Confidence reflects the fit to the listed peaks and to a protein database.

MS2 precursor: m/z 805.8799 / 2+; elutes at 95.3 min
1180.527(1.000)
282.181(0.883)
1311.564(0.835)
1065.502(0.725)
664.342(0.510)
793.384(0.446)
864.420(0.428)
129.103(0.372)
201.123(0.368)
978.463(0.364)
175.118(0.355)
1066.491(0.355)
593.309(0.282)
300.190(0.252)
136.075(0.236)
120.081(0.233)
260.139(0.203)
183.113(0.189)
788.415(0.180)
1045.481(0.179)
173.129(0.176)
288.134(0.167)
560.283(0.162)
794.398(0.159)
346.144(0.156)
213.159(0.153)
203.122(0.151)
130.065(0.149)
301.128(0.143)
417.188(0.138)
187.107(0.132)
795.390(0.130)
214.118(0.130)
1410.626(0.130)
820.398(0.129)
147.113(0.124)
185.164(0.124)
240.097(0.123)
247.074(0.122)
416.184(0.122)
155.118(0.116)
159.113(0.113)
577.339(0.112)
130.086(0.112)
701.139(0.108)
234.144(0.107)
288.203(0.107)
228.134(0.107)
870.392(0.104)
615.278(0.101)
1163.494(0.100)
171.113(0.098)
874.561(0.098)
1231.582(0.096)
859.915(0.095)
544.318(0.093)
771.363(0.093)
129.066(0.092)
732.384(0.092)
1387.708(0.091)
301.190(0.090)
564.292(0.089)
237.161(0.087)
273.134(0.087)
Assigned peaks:
175.12: y1+
288.20: y2+
593.31: y5+
664.34: y6+
793.38: y7+
864.42: y8+
978.46: y9+
1065.50: y10+
1180.53: y11+
1311.56: y12+
1410.63: y13+
201.12: b2+
300.19: b3+
1163.49: y11-NH3+
183.11: b2-H2O+
282.18: b3-H2O+
615.28: b6-H2O+
173.13: a2+
159.11: int. SV-CO
187.11: int. SV
247.07: int. MD
346.14: int. VMD
Hits: {"LSVMDSNAEASSMIR": "confident, 99%"}
Modifications: none; Backbone bonds with an ion: 11 of 14

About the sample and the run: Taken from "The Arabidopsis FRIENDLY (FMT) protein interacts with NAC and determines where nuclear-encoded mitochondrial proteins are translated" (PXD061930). Species of origin: Arabidopsis thaliana. The sample: material: seedlings; time: 8 days growth, 6 h biotin labelling; medium: liquid medium; extract: streptavidin-purified biotinylated proteins, on-bead trypsin digest. Cleaved with trypsin. Analysis was carried out on Q Exactive Plus.